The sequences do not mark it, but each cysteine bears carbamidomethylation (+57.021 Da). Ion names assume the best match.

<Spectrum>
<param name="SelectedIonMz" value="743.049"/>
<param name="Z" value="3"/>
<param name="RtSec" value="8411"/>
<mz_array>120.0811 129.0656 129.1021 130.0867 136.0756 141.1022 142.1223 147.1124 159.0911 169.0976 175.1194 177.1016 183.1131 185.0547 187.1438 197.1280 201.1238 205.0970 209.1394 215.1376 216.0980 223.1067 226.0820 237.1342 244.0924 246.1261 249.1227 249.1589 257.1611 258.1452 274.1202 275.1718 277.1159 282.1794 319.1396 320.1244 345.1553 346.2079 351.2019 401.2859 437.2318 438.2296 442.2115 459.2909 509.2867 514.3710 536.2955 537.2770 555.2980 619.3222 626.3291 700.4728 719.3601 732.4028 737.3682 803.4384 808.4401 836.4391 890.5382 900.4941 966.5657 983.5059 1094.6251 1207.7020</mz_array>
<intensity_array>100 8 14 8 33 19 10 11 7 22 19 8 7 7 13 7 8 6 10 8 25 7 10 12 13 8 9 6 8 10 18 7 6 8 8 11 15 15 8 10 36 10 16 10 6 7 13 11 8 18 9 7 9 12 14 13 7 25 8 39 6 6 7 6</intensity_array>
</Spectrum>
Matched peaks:
- y1+ +K, 147.1124
- y2+ +Q, 275.1718
- y3+ +A, 346.2079
- y4+ +L, 459.2909
- y5+ +C, 619.3222
- y6+ +L, 732.4028
- y7+ +A, 803.4384
- y8+ +P, 900.4941
- b3+ +LWH, 437.2318
- b4+ +V, 536.2955
- b6+ +SN, 737.3682
- b7+ +V, 836.4391
- b8+ +F, 983.5059
- y1-H2O+, 129.1021
- y1-NH3+, 130.0867
- y2-H2O+, 257.1611
- y2-NH3+, 258.1452
- b6-H2O+, 719.3601
- a7+, 808.4401
- internal-PA-CO, 141.1022
- internal-PA, 169.0976
- internal-HV-CO, 209.1394
- internal-TN, 216.0980
- internal-NE-H2O, 226.0820
- internal-HV, 237.1342
- internal-NE, 244.0924
- internal-LC-CO, 246.1261
- internal-FT, 249.1227
- internal-LC, 274.1202
- internal-PAL, 282.1794
- internal-ALC, 345.1553
- internal-PALC, 442.2115
- internal-PALCL, 555.2980
- internal-PALCLA, 626.3291
- immonium F, 120.0811
- immonium W, 159.0911
Possible sequences: {"LWHVSNVFTNEPALCLAQK": "confident"}
From protein: Acetylornithine/succinyldiaminopimelate aminotransferase (argD, B4EZ61)
Position in protein: 72-90
Species: Proteus mirabilis
Precursor neutral mass: 2226.125 Da
Residues the ladder does not order: L1-H3, S5-N6, T9-E11
Looks chimeric with: LTNGFEVSSYIGGEGHNLQEHSVILIR (4+, m/z 743.13): y1+ 175.1194, b2+ 215.1376, y3+ 401.2859, y4+ 514.3710, y6+ 700.4728, y8+ 966.5657, y9+ 1094.6251

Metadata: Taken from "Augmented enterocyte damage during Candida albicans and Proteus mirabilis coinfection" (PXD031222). The study covers Candida albicans and Proteus mirabilis HI4320. The enzyme used for digestion was trypsin. Instrument = Q Exactive HF.